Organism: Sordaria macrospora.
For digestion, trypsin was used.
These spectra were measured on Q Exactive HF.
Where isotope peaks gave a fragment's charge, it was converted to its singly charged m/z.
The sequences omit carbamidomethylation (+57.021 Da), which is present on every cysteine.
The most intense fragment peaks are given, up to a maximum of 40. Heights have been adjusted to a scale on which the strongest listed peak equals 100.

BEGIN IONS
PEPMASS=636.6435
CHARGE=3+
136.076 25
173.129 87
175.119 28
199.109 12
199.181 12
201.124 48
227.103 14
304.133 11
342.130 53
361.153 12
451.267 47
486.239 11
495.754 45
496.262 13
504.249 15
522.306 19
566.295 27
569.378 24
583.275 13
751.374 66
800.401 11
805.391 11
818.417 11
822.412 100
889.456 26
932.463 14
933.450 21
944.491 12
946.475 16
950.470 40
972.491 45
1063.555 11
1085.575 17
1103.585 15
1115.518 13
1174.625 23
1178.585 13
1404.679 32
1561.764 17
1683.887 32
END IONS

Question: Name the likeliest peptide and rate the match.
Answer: TVMATPEDLQANADYIR, probability 0.99

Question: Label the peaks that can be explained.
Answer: immonium Y 136.076, a2 173.129, y1 175.119, int. TP 199.109, b2 201.124, int. PE 227.103, int. MAT 304.133, int. PED 342.130, y3 451.267, b5-H2O 486.239, b5 504.249, y4 566.295, int. PEDLQ 583.275, y6 751.374, y7-NH3 805.391, y7 822.412, y8-H2O 932.463, y8-NH3 933.450, y8 950.470, y9 1063.555, y10 1178.585, y12 1404.679

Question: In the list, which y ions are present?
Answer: y1, y3, y4, y6, y7, y8, y9, y10 and y12.

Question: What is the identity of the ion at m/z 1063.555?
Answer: The ion at m/z 1063.555 is y9, corresponding to the last 9 residues (LQANADYIR), charge 1+.

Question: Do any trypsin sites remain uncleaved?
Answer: No site was missed.